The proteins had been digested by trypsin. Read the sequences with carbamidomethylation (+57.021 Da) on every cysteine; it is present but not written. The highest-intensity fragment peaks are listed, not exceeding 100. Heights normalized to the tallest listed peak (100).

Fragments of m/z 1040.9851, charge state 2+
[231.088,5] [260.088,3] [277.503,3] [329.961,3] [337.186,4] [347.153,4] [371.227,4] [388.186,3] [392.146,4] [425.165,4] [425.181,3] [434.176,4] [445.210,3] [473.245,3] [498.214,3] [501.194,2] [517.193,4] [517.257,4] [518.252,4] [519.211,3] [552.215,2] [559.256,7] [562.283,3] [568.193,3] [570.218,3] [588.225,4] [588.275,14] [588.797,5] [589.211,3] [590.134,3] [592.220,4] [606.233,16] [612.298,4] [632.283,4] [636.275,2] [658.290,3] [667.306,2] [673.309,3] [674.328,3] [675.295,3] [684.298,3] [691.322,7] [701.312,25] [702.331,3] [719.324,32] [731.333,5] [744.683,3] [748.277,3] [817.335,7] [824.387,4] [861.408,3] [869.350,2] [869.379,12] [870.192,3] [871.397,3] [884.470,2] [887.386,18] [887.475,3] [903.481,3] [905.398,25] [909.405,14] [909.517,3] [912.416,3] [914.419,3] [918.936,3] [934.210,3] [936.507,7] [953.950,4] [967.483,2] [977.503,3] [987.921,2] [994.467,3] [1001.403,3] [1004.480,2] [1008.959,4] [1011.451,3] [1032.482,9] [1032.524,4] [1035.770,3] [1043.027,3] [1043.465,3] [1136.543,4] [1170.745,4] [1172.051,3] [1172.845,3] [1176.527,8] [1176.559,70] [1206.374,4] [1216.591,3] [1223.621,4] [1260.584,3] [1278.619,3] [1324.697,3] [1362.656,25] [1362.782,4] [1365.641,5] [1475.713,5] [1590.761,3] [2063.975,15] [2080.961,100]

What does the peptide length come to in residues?
Its length is 20 residues.

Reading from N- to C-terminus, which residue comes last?
Arginine, i.e. R.

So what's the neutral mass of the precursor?
(m/z − 1.00728) × 2 = 2079.956 Da.

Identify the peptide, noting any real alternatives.
SSATSGDIWPGLSAYDNSPR
Reliability: 99%

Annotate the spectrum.
260.088 = internal-SGD | 347.153 = b(4) | 473.245 = y(4) | 588.225 = b(7)-H2O | 588.275 = y(5) | 588.797 = y(11) 2+ | 606.233 = b(7) | 673.309 = y(12)-NH3 2+ | 691.322 = a(8) | 701.312 = b(8)-H2O | 719.324 = b(8) | 824.387 = y(15) 2+ | 887.386 = b(9)-H2O | 905.398 = b(9) | 909.405 = y(8) | 953.950 = y(18) 2+ | 1004.480 = y(9)-H2O | 1032.482 = p-NH3 2+ | 1176.559 = y(11) | 1362.656 = y(12) | 1475.713 = y(13) | 1590.761 = y(14) | 2080.961 = p

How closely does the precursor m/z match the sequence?
Calculation gives m/z 1040.9822, hence an error of +2.8 ppm.

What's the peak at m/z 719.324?
The identity of the m/z 719.324 peak is b(8): the first 8 residues (SSATSGDI), charge 1+.